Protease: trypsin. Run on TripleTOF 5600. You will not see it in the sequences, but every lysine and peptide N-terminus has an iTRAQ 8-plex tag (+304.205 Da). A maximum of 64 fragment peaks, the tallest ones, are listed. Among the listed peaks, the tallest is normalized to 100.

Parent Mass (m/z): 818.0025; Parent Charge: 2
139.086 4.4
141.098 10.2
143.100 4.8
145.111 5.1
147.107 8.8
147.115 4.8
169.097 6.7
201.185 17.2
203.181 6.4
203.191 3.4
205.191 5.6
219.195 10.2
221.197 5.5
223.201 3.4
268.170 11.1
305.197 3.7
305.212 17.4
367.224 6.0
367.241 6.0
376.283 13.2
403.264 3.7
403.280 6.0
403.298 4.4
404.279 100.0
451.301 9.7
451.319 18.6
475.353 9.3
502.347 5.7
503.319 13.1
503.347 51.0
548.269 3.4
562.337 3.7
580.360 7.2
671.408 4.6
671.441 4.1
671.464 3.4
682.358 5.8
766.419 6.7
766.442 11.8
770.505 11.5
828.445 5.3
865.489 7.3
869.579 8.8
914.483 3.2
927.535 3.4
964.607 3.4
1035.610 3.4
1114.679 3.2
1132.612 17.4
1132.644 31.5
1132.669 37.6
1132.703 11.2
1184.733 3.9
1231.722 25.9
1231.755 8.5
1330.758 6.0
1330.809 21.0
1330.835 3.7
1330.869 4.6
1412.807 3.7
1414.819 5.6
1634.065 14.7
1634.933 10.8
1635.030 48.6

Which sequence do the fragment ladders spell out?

Neutral mass 1633.990 Da (precursor m/z 818.0025, 2+).

Start at 19.018 (water plus a proton) and follow the y series from the C-terminus:
y1 451.319: +432.301 = K(+304.21)
y2 580.360: +129.041 = E
y3 766.442: +186.082 = W
y(n) 1035.610: +269.168 = a gap, perhaps L/I + R
y(n) 1132.669: +97.059 = P
y(n) 1231.722: +99.053 = V
Step from the last y ion to MH+: 403.28 = V with the terminal +304.21

b series | from N-terminus | start H+ (1.007):
b1 404.279: +403.272 = V with the terminal +304.21
b2 503.347: +99.068 = V
b4 671.441: +168.094 = a gap, perhaps A + P
b5 770.505: +99.064 = V
b6 869.579: +99.074 = V
Last b ion to MH+ minus water: 747.41 = an open gap

Between the cleavages of b 671.441 and y 1035.610, by the precursor mass: 71.05 = A

The peptide matched here is VVPAVVWEK; its mass is calculated as 1634.002 Da.

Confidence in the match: secure, 99%
Matched peaks:
ion	m/z
b1	404.279
b2	503.347
parent	1635.030
y7	1132.669
y8	1231.722
y1	451.319
whole tag	305.212
a1	376.283
y3	766.442
b5	770.505
int(VPA)	268.170
a2	475.353
b6	869.579
y4	865.489
y2	580.360
int(PA)	169.097
int(VPAV)	367.241
int(PAVVWE)	682.358
b4	671.441
b8	1184.733
y2-H2O	562.337
y5	964.607
y6	1035.610
y7-H2O	1114.679